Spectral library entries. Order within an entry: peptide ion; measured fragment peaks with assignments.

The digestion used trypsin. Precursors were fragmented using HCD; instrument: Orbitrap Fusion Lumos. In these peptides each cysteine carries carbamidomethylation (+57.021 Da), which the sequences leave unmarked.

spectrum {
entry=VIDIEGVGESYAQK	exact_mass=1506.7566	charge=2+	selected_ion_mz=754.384
Ion m/z            RelativeIntensity  Ion
101.071            6                  imm(Q)
110.072            8
120.081            18
126.092            8
129.066            6
129.103            34                 y1-H2O
130.087            9                  y1-NH3
136.076            33                 imm(Y)
147.113            17                 y1
157.134            9
159.092            15
175.119            15
183.113            7
185.129            6
185.165            100                a2
187.145            12
199.181            34
201.124            42                 ID-CO internal
213.160            32                 b2
215.140            14                 IE-CO internal
216.099            6
226.083            6
227.176            14
228.135            7
229.119            23                 ID internal
240.135            7
243.135            10                 IE internal
244.094            9
257.162            6                  y2-H2O
258.146            11                 y2-NH3
275.172            11                 y2
286.141            6                  EGV internal
288.135            7
290.082            6
312.156            8
328.188            89                 b3
341.220            8
346.210            16                 y3
358.162            11                 DIE internal
413.277            12                 a4
415.184            6                  DIEG internal
441.273            6                  b4
457.231            6
459.271            12
509.273            10                 y4
514.253            9
596.305            18                 y5
598.298            8
725.351            7                  y6
782.370            54                 y7
799.935            6
800.438            7
816.880            6
881.440            12                 y8
895.969            12
938.459            54                 y9
950.475            8
1032.534           7
1049.490           8                  y10-H2O
1067.502           33                 y10
1180.586           9                  y11
1195.592           6
1266.632           6
1295.613           22                 y12
}
How sure: very high

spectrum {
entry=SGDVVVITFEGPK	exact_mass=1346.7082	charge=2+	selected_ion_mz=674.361
Ion m/z            RelativeIntensity  Ion
98.097             13
101.071            14
102.055            13                 imm(E)
104.053            10
110.072            37
120.081            73                 imm(F)
126.092            15
129.103            91                 y1-H2O
130.066            10
130.087            22                 y1-NH3
136.076            100
143.118            23
147.113            33                 y1
152.108            12
155.118            20
157.134            20
159.092            38
169.134            11
171.113            18
173.129            42
173.451            12
175.120            34
183.113            12
183.150            16
185.129            11
185.165            49
187.108            15
187.145            31
197.129            13
199.108            11
199.181            18
200.103            10
200.140            12
201.124            38
203.121            22
213.161            18
215.140            18
217.137            10
219.114            10
226.120            12
228.135            10
233.166            14
240.135            11
244.167            10                 y2
260.089            72                 b3
265.119            12
274.188            13
279.135            14
284.198            15
301.188            22                 y3
331.163            23                 y6-NH3²⁺
359.158            30                 b4
430.232            13                 y4
444.230            14
458.227            15                 b5
519.292            12
577.306            13                 y5
589.864            19
678.349            20                 y6
762.403            10
791.434            31                 y7
890.502            49                 y8
929.545            11
989.572            28                 y9
}
How sure: very high

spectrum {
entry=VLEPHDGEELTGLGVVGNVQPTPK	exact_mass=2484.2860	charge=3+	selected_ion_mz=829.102
Ion m/z            RelativeIntensity  Ion
110.072            8                  imm(H)
120.081            11
129.103            24                 y1-H2O
136.076            20
147.113            17                 y1
159.092            10
185.165            16                 a2
213.160            14                 b2
228.135            8                  VQ internal
244.166            25                 y2
283.145            10
335.194            20
424.257            16                 y4-H2O
434.263            13
439.196            13
442.268            35                 y4
470.267            8                  y9²⁺
553.301            9                  y5-NH3
570.327            13                 y5
586.264            16
630.301            12                 b12-H2O²⁺
639.307            16                 b12²⁺
646.416            9
667.818            11
669.396            8                  y6
670.826            8
678.371            15
681.851            7
695.849            8                  b13²⁺
700.308            18
724.359            36                 b14²⁺
727.367            10
728.895            10
773.893            12                 b15²⁺
783.438            18                 y7
819.932            66
823.434            8                  b16²⁺
827.399            22
831.077            57
831.413            98
840.460            100                y8
931.083            8
937.087            12
939.529            79                 y9
957.564            25
970.110            10
996.498            8
1006.453           10                 b9
1011.457           8
1038.491           12
1038.598           15                 y10
1046.495           9
1067.546           9
1071.607           21
1078.585           7                  y11-NH3
1087.508           10
1091.543           13                 a10
1095.619           45                 y11
1119.535           13                 b10
1151.576           9
1218.676           14
1277.605           17                 b12
1390.686           8                  b13
1447.711           12                 b14
}
How sure: very high

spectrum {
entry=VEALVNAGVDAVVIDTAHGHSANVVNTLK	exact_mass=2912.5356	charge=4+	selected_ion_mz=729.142
Ion m/z            RelativeIntensity  Ion
120.081            34
129.103            37                 y1-H2O
136.076            78
141.103            13
147.113            17                 y1
157.134            19                 AL-CO internal
158.093            14                 NA-CO internal
173.129            44
175.120            21
185.129            17                 AL internal
185.165            23
186.088            20                 NA internal
201.124            92                 a2
212.104            17
214.119            15                 VN internal
228.135            18                 AGV internal
229.119            92                 b2
235.145            20
243.110            14                 NAG internal
286.141            30                 VDA internal
300.157            74                 b3
343.210            25
385.246            17                 a4
413.242            33                 b4
472.254            23
512.310            18                 b5
600.313            39
631.344            22
691.368            28
692.353            14
712.349            22
712.598            14
722.381            33
724.887            15                 y14²⁺
731.437            31
744.426            20
755.416            22
782.401            39                 y15²⁺
824.408            13
827.440            25
838.943            77                 y16²⁺
857.463            14
868.495            24
888.477            100                y17²⁺
902.454            17
903.539            30
904.041            38
938.008            43                 y18²⁺
956.483            26
959.473            13
959.552            15
973.530            24                 y19²⁺
994.036            19
994.538            27
1031.042           78                 y20²⁺
1039.546           13                 b11
1080.578           17                 y21²⁺
1109.089           47                 y22²⁺
1132.640           23
1144.607           15                 y23²⁺
1145.110           23                 y23²⁺ 13C
1201.630           15                 y24²⁺
1220.622           13
1360.753           14
}
How sure: very high